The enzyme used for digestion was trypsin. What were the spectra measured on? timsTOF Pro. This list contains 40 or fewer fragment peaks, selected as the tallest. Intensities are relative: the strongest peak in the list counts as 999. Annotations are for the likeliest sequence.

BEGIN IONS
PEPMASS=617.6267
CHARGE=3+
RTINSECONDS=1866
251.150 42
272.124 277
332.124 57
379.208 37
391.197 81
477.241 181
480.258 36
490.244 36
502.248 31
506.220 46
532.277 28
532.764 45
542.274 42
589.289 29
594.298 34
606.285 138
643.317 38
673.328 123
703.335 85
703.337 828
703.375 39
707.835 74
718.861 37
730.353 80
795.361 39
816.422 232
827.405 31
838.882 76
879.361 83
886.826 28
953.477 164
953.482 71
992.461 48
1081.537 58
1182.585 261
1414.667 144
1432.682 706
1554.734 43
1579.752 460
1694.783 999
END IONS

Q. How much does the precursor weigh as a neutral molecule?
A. First m/z − 1.00728, then × 3: 1849.858 Da.

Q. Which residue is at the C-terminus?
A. Arginine (R)

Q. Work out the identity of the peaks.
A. 477.241: y5, 606.285: y6 +E, 703.337: y7 +P, 816.422: y8 +L, 953.482: y9 +H, 1081.537: y10 +Q, 1182.585: y11 +T, 673.328: y12(2+) +Y, 1432.682: y13 +S, 1579.752: y14 +F, 1694.783: y15 +D, 272.124: b3 +GVD, 506.220: b5 +FS, 838.882: b16(2+), 532.764: y10-NH3(2+), 1414.667: y13-H2O, 707.835: y13-H2O(2+), 251.150: HL internal, 379.208: QHL internal, 480.258: TQHL internal

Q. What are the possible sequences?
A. GVDFSYTQHLPESSAGR (0.99)

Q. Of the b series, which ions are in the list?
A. b3, b5 and b16.